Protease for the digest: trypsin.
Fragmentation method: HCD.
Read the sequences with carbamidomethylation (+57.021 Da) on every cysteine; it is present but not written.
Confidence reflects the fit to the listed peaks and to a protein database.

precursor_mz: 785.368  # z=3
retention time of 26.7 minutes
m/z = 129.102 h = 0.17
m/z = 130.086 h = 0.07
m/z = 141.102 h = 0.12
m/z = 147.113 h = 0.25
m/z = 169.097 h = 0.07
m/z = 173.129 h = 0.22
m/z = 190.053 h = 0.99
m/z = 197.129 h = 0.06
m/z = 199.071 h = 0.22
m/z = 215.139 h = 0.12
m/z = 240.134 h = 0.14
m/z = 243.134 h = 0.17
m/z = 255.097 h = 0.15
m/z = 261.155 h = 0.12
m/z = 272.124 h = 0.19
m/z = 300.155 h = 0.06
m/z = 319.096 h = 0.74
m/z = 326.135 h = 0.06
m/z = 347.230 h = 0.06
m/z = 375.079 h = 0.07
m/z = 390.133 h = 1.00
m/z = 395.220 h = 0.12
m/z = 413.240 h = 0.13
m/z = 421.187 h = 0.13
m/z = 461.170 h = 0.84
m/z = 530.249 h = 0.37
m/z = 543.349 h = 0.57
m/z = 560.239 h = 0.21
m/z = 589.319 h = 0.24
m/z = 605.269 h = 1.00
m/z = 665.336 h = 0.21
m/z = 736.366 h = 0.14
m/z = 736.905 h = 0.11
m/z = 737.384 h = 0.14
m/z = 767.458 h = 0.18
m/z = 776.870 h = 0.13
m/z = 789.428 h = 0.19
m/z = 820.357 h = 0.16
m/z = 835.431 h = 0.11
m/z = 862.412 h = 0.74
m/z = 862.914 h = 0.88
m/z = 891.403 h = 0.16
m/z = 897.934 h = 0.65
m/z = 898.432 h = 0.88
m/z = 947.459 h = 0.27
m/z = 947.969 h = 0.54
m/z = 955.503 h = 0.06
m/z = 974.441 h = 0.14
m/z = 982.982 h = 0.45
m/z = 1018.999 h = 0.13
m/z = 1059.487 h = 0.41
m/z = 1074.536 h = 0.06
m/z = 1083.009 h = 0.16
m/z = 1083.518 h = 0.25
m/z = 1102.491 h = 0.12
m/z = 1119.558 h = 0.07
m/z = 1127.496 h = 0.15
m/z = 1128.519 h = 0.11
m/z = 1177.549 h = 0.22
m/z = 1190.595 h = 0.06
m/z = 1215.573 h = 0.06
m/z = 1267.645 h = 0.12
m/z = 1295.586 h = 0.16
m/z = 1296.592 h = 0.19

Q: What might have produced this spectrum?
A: (+42.01)-M(+15.99)EAAVAPGRDAPAPAASQPSGCGK [confident, 99%]

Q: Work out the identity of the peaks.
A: y1-18 129.102, y1-17 130.086, internal AP-28 141.102, y1 147.113, internal AP 169.097, b1 190.053, internal APA 240.134, b2-64 255.097, internal EAA 272.124, b2 319.096, b3-64 326.135, b3 390.133, y4 421.187, b4 461.170, y11(2+) 530.249, b5 560.239, y6 605.269, y16-17(2+) 776.870, y8 820.357, y18(2+) 862.412, y18(2+) iso1 862.914, y9 891.403, y19(2+) 897.934, y19(2+) iso1 898.432, y20(2+) 947.459, y20(2+) iso1 947.969, y21(2+) 982.982, y11 1059.487, y23(2+) 1083.009, y23(2+) iso1 1083.518, p(2+) 1177.549, b13 1295.586, b13 iso1 1296.592

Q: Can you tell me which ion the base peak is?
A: The ion y6 accounts for m/z 605.269: the last 6 residues (PSGCGK), charge 1+.

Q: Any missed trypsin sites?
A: 1, namely after R9.